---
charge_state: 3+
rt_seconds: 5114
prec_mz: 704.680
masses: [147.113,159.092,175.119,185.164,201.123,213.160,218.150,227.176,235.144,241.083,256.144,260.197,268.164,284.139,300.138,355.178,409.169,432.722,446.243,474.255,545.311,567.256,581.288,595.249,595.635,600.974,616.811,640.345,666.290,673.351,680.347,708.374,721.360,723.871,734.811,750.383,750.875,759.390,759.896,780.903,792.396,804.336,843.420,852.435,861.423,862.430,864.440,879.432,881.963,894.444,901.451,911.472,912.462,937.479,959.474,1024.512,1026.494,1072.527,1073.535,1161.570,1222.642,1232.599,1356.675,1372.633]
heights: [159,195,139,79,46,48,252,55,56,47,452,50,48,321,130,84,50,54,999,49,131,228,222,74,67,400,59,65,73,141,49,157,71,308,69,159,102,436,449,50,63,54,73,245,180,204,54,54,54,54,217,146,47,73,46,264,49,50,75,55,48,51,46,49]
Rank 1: [-17.0265]-QEAPWATLAHSTQYVPMAK
How sure: 0.99
From protein: Extracellular solute-binding protein, family 5 (Pden_1671, A1B2M4)
Organism: Paracoccus denitrificans
Stretches of unproven order: Q1-E2, T12-Q13, P16-M17
Peak annotations: 147.113 y1, 159.092 Imm-W, 201.123 y2-NH3, 218.150 y2, 241.083 b2, 256.144 internal PW-CO, 284.139 internal PW, 300.138 internal PMA, 355.178 internal APW, 409.169 b4, 446.243 y4, 545.311 y5, 567.256 a5, 581.288 y10++, 595.249 b5, 600.974 y16+++, 616.811 y11++, 640.345 internal PWATLA, 666.290 b6, 673.351 y12++, 708.374 y6, 723.871 y13++, 750.383 y14-H2O++, 750.875 y14-NH3++, 759.390 y14++, 759.896 y14++ isotope, 843.420 y15-H2O++, 852.435 y15++, 937.479 y8, 1024.512 y9, 1161.570 y10, 1232.599 y11

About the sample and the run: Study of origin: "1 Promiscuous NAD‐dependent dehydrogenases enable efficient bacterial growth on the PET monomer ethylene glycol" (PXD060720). The sample was obtained from Paracoccus denitrificans SD1. Experimental condition: material: cells. Protease used: trypsin. These are HCD spectra acquired on Orbitrap Exploris 480.